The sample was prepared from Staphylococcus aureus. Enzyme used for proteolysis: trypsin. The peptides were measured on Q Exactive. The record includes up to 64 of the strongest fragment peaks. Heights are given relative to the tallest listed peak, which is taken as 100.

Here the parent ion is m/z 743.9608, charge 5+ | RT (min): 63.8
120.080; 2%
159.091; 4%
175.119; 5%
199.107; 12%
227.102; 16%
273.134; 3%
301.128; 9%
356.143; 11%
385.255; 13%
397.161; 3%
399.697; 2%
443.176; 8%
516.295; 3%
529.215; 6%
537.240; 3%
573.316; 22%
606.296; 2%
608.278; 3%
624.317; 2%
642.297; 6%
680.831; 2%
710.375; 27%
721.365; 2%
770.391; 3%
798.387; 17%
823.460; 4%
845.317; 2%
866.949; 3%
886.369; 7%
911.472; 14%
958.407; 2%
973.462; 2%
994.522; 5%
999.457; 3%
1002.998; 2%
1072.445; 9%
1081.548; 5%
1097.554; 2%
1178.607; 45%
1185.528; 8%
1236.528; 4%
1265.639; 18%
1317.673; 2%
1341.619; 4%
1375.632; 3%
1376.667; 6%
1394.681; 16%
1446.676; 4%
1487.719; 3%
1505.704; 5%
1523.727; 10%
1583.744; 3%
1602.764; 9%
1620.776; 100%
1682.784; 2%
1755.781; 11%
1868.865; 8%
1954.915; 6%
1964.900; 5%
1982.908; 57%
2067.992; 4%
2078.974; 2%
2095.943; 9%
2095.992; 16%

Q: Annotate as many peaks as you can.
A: y15 1620.776, b17 1982.908, y11 1178.607, y6 710.375, y5 573.316, y12 1265.639, b7 798.387, y13 1394.681, int. PE 227.102, b18 2095.992, b8 911.472, y3 385.255, int. PE-28 199.107, int. PEE 356.143, b15 1755.781, y14 1523.727, b2 301.128, y15-18 1602.764, int. PEES 443.176, b16 1868.865, b5 642.297, y13-18 1376.667, a17 1954.915, b4 529.215, y1 175.119, y14-18 1505.704, y9 994.522, y10 1081.548, b17-18 1964.900, y7 823.460, a18 2067.992, imm W 159.091, b12 1446.676, b3-18 397.161, a2 273.134, y4 516.295, a7 770.391, b13 1583.744, b11 1375.632, int. PSGNIH 606.296, y26^3+ 973.462, b18-17 2078.974, b7^2+ 399.697, b9 1097.554, y12-18^2+ 624.317

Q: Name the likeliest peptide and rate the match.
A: HYNNLGVIWYDAHGDLNIPEESPSGNIHGMPLR
Confidence: 99%
Also possible: -

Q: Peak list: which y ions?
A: y1, y3, y4, y5, y6, y7, y9, y10, y11, y12, y13, y14, y15 and y26.

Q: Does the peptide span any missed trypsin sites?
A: Count: 0.

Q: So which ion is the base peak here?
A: The peak at m/z 1620.776 is assigned to y15, which represents the last 15 residues (PEESPSGNIHGMPLR), charge 1+.